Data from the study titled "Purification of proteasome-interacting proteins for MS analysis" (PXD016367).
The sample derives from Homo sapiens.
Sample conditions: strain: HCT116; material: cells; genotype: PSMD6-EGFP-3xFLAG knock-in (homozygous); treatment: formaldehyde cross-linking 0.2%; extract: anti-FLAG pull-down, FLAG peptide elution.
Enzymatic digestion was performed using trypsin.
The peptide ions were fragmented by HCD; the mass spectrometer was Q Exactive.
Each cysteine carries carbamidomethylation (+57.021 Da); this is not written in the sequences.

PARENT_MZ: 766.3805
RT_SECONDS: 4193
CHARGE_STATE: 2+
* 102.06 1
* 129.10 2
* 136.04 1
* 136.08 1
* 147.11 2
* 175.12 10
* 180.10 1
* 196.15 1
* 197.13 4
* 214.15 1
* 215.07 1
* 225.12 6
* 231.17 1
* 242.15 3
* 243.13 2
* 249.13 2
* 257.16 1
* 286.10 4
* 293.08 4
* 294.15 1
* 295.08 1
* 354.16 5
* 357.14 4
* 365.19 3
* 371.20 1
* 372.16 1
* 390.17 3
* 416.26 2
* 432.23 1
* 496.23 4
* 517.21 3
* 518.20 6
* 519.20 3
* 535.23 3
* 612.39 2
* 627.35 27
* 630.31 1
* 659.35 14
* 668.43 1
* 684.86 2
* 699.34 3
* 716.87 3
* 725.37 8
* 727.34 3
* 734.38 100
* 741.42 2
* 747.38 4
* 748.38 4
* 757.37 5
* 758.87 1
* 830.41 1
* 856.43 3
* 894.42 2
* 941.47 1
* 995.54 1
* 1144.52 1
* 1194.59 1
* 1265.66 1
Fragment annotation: 175.12 (y_1), 416.26 (y_4), 659.35 (y_12^2), 716.87 (y_13^2), 215.07 (b_2), 286.10 (b_3), 357.14 (b_4), 727.34 (b_7), 257.16 (y_2-17), 612.39 (y_6-64), 627.35 (y_12-64^2), 684.86 (y_13-64^2), 699.34 (a_7), 734.38 (prec-64^2), 757.37 (prec-18^2), 102.06 (imm E)
Best match: (ac)-GDAAVRDELM(ox)AAVR, 0.90
Modifications: acetylation on the N-terminus and oxidation on M10 | Elemental formula: C62H106N20O23S | Theoretical neutral mass: 1530.7460 Da | Precursor error: +0.3 ppm | Protein's organism: Homo sapiens | Measured neutral mass: 1530.746 Da | Order not shown by the fragments: V5-D7, E8-M10, A11-V13